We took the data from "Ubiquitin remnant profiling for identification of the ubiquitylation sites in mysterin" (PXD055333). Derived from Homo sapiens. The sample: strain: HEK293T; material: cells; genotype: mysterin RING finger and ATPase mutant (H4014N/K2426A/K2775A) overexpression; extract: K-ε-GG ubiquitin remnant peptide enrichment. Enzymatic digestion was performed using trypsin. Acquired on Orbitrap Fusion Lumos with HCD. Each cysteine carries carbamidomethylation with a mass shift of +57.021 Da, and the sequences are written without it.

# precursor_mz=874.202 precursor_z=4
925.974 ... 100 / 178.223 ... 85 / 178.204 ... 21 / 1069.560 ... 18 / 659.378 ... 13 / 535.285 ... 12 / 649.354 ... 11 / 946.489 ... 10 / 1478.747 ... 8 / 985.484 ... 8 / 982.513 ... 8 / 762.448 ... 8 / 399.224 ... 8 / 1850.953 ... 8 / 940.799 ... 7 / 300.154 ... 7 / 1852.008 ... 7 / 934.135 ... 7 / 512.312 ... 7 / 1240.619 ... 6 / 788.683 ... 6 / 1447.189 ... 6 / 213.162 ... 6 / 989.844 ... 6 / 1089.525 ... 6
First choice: VLDALFPCVQGGTTAIPGAFGCGK(gg)TVISQSLSK [good]
Molecular formula: C153H249N41O48S2; Calculated monoisotopic mass: 3492.7745 Da; Matched intensity: 49%; Bond coverage: 9 of 32; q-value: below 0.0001; Observed mass: 3492.779 Da; Order not shown by the fragments: V1-L2, D3-A4, P7-A15, P17-F20, G21-V26, S28-K33
Assignments: 649.354 is y(6), 762.448 is y(7) +I, 1478.747 is y(13), 1850.953 is y(17), 925.974 is y(17)²⁺, 982.513 is y(18)²⁺ +I, 213.162 is b(2) +VL, 399.224 is b(4) +DA, 512.312 is b(5) +L, 659.378 is b(6) +F, 1240.619 is b(12)-NH3, 300.154 is int(LDA)